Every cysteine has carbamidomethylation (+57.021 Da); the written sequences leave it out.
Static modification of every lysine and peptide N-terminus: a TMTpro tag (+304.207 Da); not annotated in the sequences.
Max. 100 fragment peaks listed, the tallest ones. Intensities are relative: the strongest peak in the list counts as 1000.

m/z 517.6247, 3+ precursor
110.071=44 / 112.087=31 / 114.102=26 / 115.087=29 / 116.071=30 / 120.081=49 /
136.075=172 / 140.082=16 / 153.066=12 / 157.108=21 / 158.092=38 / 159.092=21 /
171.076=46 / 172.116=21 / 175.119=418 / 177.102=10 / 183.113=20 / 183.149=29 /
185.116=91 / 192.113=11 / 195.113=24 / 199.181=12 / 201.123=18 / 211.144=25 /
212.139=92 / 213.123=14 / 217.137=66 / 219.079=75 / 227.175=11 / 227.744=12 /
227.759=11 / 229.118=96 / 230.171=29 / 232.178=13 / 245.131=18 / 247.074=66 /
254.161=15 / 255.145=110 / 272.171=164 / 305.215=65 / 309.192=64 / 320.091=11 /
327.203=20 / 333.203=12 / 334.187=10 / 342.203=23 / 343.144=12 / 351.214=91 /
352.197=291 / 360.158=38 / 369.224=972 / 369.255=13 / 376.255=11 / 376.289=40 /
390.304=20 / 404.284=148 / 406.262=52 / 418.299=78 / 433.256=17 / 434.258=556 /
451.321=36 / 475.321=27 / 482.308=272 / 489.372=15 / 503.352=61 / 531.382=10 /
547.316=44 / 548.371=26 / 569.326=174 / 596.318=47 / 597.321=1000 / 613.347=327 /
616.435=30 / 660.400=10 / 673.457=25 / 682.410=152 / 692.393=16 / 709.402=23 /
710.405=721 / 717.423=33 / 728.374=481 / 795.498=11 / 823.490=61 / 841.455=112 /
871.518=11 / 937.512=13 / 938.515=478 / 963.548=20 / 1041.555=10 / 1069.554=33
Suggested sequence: EYLLDMIPPR [99%]
PTMs: only the fixed ones | Formula: C65[13C]7H116N14[15N]2O19S | Mass error: +1.5 ppm | Intensity explained: 85% | Bond coverage: 9 of 9 | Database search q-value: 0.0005 | Neutral mass: 1549.852 Da | Order not shown by the fragments: none
Peak identities: {"y1+": 175.119, "y2+": 272.171, "y3+": 369.224, "y3++": 185.116, "y4+": 482.308, "y5+": 613.347, "y6+": 728.374, "y7+": 841.455, "b1+": 434.258, "b2+": 597.321, "b3+": 710.405, "b4+": 823.490, "b5+": 938.515, "b6+": 1069.554, "y1-H2O+": 157.108, "y1-NH3+": 158.092, "y2-H2O+": 254.161, "y2-NH3+": 255.145, "y3-H2O+": 351.214, "y3-NH3+": 352.197, "y5-NH3+": 596.318, "y8-NH3+": 937.512, "b3-H2O+": 692.393, "a1+": 406.262, "a2+": 569.326, "a3+": 682.410, "a4+": 795.498, "a6+": 1041.555, "int(IP-CO)": 183.149, "int(PP)": 195.113, "int(LL-CO)": 199.181, "int(LD-CO)": 201.123, "int(IP)": 211.144, "int(MI-CO)": 217.137, "int(DM-CO)": 219.079, "int(LL)": 227.175, "int(LD)": 229.118, "int(MI)": 245.131, "int(DM)": 247.074, "int(LLD)": 342.203, "int(LDM)": 360.158, "immonium R-NH3": 112.087, "immonium Y": 136.075, "tag ion": 305.215}

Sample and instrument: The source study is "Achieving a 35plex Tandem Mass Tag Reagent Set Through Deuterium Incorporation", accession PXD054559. The sample under study is from Homo sapiens. Experimental condition: material: cells. The sample was digested using trypsin. How were the ions fragmented? By HCD.